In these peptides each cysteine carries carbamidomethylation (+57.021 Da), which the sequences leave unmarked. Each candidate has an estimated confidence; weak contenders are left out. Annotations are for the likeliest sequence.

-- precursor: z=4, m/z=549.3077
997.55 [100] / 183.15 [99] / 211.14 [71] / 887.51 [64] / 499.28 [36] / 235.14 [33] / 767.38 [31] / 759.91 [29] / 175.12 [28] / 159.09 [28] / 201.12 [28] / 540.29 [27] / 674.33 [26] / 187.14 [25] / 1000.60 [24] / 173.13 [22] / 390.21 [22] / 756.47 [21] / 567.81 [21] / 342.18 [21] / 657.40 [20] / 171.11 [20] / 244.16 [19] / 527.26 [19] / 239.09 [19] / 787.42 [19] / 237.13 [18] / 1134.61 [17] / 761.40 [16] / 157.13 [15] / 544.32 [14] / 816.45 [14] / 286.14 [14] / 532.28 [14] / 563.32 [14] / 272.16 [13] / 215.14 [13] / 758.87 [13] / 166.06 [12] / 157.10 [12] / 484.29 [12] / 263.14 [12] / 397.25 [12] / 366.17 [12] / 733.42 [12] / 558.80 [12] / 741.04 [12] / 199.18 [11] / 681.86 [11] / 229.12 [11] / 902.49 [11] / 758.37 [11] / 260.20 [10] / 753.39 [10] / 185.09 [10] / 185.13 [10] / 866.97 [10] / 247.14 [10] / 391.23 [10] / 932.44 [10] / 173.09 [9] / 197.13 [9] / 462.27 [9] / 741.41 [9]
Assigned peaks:
mz,ion
175.12,y1 +R
390.21,y3 +TN
527.26,y4 +H
674.33,y5 +F
787.42,y6 +I
997.55,y8 +PL
499.28,y8^2
1134.61,y9 +H
567.81,y9^2
681.86,y11^2 +EV
759.91,y13^2 +GV
816.45,y14^2 +L
866.97,y15^2 +T
902.49,y16^2 +A
391.23,b3 +KYV
462.27,b4 +A
563.32,b5 +T
733.42,b7 +LG
558.80,y9-H2O^2
272.16,internal VAT
286.14,internal GVE
366.17,internal EVH
Top candidate: KYVATLGVEVHPLIFHTNR (99%)
Mods: none | Formula: C102H160N28O26 | Calculated mass: 2193.2059 Da | Precursor mass error: -1.9 ppm | Cleavages seen: 13 of 18 | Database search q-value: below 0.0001 | Species: Sparus aurata | Stretches of unproven order: K1-V3, E9-V10, P12-L13, T17-N18

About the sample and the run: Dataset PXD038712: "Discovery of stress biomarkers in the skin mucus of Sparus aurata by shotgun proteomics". The sample originates from Sparus aurata. Experimental condition: material: skin mucus; treatment: hypoxia. The proteins had been digested by trypsin. These spectra were measured on Q Exactive.